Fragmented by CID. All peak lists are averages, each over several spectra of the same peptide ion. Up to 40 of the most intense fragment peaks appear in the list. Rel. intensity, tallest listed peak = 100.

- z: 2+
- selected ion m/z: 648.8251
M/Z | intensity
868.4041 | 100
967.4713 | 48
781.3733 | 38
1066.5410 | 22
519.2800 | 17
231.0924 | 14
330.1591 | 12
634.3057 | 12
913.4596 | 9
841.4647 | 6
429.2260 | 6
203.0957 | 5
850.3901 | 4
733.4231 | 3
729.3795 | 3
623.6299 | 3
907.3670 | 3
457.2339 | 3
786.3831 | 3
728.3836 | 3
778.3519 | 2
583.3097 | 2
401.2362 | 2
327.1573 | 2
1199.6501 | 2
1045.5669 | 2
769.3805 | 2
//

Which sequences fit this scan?
TEVVSFDGSTVR
Assignment confidence: secure

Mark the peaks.
519.2800 y5 | 634.3057 y6 | 781.3733 y7 | 868.4041 y8 | 967.4713 y9 | 1066.5410 y10 | 231.0924 b2 | 330.1591 b3 | 429.2260 b4 | 778.3519 b7 | 850.3901 y8-H2O | 401.2362 a4

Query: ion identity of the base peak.
It is y8 at m/z 868.4041: the last 8 residues (SFDGSTVR), charge 1+.